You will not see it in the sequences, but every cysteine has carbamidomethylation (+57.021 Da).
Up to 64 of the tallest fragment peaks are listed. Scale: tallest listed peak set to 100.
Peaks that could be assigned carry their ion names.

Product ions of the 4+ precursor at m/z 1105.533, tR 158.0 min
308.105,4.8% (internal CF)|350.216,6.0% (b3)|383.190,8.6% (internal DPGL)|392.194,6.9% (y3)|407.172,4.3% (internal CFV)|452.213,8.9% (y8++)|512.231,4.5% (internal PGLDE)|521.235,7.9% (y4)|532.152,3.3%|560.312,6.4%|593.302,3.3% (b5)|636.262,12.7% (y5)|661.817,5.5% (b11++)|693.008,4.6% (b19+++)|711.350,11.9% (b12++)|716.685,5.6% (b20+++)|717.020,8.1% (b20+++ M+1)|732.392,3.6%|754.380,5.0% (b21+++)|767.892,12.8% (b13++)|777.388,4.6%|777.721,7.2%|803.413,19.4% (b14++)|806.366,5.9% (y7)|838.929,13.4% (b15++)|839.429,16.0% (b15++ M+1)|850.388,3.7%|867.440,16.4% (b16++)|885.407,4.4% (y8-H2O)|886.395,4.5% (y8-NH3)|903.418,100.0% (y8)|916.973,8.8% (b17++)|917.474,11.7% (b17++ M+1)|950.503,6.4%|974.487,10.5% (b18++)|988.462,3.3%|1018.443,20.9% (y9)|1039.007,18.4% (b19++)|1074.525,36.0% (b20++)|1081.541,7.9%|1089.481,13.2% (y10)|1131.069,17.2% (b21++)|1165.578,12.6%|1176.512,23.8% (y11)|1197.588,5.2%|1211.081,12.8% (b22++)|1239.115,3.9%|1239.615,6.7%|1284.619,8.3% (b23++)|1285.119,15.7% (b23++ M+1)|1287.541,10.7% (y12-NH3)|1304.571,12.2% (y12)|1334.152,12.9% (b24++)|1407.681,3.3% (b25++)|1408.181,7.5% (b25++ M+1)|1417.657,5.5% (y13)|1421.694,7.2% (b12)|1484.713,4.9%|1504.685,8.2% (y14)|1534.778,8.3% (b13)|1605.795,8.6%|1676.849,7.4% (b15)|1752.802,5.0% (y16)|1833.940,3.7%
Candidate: IVHNESELDREVLAAGVDEALCFVFTSLQSADPGLDEMNK (99%)
Mods: only the fixed ones
Elemental formula: C190H300N50O67S2
Explained intensity: 86%
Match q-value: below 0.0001
From protein: Neoverrucotoxin subunit beta-like (LOC115571480, A0A671Y352)
Species: Sparus aurata
Observed mass: 4418.103 Da
Residues the ladder does not order: I1-H3, N4-E5, S6-E11, G34-L35, M38-K40

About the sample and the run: The biological material was derived from Sparus aurata. Sample details: material: skin mucus; treatment: hypoxia. Digestion enzyme: trypsin. Instrument of acquisition: Q Exactive.